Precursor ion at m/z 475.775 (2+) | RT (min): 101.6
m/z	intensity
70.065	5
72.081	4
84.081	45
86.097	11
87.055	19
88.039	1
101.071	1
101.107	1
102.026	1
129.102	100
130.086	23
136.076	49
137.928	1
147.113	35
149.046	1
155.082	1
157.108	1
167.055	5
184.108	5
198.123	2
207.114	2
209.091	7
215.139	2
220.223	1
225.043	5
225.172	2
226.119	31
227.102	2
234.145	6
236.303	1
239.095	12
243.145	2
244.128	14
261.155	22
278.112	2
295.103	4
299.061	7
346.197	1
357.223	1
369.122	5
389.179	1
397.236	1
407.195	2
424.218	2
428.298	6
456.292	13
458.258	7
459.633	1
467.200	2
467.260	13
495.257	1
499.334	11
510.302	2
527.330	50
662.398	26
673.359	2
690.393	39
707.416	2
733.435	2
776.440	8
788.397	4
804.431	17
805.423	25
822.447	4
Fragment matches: 72.081 [imm(V)], 84.081 [imm(K-NH3)], 86.097 [imm(L/I)], 87.055 [imm(N)], 101.107 [imm(K)], 129.102 [y_1-H2O], 130.086 [y_1-NH3], 136.076 [imm(Y)], 147.113 [y_1], 243.145 [y_2-H2O], 244.128 [y_2-NH3], 261.155 [y_2], 278.112 [int(YN)], 357.223 [b_3], 407.195 [y_3-NH3], 424.218 [y_3], 428.298 [a_4], 456.292 [b_4], 467.260 [precursor-NH3^2], 495.257 [y_4], 499.334 [a_5], 510.302 [b_5-NH3], 527.330 [b_5], 662.398 [a_6], 673.359 [b_6-NH3], 690.393 [b_6], 776.440 [a_7], 804.431 [b_7]
Hits:
1. RLSVAYNK (confidence 0.99)
Mods: none
Molecular formula: C42H71N13O12
Theoretical neutral mass: 949.5345 Da
Matched intensity: 76%
Bond coverage: 5 of 7

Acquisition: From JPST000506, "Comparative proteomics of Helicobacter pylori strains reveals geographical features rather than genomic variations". Sample conditions: organism: Helicobacter pylori. The protease here was trypsin.